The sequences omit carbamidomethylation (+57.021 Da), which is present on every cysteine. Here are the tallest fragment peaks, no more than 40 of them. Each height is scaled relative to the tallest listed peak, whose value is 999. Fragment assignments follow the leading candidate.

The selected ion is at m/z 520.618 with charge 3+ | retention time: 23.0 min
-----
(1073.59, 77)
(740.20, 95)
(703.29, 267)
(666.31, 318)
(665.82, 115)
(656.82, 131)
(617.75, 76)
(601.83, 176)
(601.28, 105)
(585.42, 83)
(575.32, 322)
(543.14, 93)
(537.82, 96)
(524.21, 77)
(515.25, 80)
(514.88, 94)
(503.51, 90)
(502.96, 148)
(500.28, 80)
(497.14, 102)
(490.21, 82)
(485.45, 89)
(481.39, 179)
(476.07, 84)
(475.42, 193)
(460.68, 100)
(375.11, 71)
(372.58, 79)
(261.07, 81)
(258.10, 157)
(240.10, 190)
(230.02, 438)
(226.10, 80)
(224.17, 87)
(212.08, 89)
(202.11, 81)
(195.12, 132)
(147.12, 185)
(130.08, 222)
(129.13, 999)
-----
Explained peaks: {"y1-H2O": 129.13, "y1": 147.12, "a2": 202.11, "b2-H2O": 212.08, "b2": 230.02, "y2": 261.07, "b6++": 372.58, "y3": 375.11, "parent-H2O+++": 514.88, "y5": 575.32, "y10++": 601.83, "y11-H2O++": 656.82, "y11++": 666.31, "y6": 703.29, "y9": 1073.59}
Top hit: TQEKEQIKSLNNK
Est. probability: 0.99
Formula: C65H114N20O24
Theoretical neutral mass: 1558.8315 Da
Explained intensity: 55%
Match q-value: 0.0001
From protein: Keratin, type II cytoskeletal 8 (Krt8, P11679)
Protein's organism: Mus musculus

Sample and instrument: The material is from Mus musculus. Proteins were proteolysed with trypsin. Fragments were measured at unit resolution, so match them within 0.5 m/z.